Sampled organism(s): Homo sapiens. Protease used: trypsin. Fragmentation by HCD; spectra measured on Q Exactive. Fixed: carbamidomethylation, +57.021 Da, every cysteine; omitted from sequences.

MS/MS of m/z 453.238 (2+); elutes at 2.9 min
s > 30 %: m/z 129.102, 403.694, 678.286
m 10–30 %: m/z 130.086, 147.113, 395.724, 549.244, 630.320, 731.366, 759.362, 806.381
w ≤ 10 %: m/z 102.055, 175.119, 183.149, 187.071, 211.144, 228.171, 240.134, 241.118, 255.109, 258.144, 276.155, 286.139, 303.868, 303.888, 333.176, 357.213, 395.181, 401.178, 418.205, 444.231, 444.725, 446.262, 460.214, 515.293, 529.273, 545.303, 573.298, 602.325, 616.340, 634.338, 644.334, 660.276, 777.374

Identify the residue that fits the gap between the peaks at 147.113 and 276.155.
Here the gap is 129.042, a match for glutamate (E) with its residue mass of 129.043.

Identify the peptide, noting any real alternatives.
DRSTLGEK (99%)

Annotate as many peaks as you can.
102.055: Imm-E
129.102: y1-H2O
130.086: y1-NH3
147.113: y1
255.109: b2-NH3
258.144: y2-H2O
276.155: y2
333.176: y3
395.724: y7 2+
444.231: p-H2O 2+
444.725: p-NH3 2+
446.262: y4
460.214: b4
545.303: a5
573.298: b5
602.325: a6
630.320: b6
634.338: y6
731.366: a7
759.362: b7
Another precursor seems to contribute: VKEMNER (2+, m/z 453.23): y1 175.119, b2 228.171, b3 357.213, y3 418.205, y4 549.244, y5 678.286, y6 806.381